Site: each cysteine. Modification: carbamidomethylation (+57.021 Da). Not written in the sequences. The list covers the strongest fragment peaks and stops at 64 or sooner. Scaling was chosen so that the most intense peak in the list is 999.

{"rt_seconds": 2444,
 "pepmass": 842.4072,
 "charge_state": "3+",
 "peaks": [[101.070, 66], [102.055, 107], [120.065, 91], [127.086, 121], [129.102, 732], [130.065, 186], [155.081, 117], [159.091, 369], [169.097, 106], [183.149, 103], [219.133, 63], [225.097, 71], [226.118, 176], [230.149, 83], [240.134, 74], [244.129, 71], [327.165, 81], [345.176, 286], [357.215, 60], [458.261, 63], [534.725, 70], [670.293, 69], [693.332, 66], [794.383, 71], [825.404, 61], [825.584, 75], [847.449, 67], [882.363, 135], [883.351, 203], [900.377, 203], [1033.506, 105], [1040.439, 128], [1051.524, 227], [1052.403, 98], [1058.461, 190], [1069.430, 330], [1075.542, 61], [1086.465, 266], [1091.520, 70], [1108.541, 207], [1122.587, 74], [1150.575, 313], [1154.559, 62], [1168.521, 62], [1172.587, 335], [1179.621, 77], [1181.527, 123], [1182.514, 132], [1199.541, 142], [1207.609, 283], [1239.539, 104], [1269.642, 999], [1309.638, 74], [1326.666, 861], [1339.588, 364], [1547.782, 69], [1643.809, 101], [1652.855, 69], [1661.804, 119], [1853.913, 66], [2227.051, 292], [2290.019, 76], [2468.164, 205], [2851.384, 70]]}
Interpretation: QNGKDQNDWIGPPNNNGVTKEVT
Match confidence: strong
Mods: none | Calculated mass: 2524.1942 Da | Precursor error: +2.2 ppm | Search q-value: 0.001 | Neutral mass: 2524.200 Da | Order not fixed by the main ion series: Q1-D8, N16-E21
Annotation: a1 = 101.070, y1-H2O = 102.055, y1 = 120.065, internal GP-CO = 127.086, internal GP = 155.081, imm W = 159.091, y2 = 219.133, b2-H2O = 225.097, internal TK = 230.149, internal KD = 244.129, internal KEV = 357.215, y4-H2O = 458.261, b9-H2O²⁺ = 534.725, y8 = 847.449, b8-H2O = 882.363, b8-NH3 = 883.351, b8 = 900.377, a9 = 1058.461, b9-NH3 = 1069.430, y10 = 1075.542, b9 = 1086.465, y11 = 1172.587, b10-H2O = 1181.527, b10-NH3 = 1182.514, b10 = 1199.541, b11-NH3 = 1239.539, y12 = 1269.642, y13-NH3 = 1309.638, y13 = 1326.666

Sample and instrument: organism=Mus musculus. Sample conditions: material: pancreas; extract: peptides, guanidine HCl extraction and solid phase extraction, reduced and alkylated. The experiment did not involve protease digestion of the sample. Mass spectrometer: Q Exactive.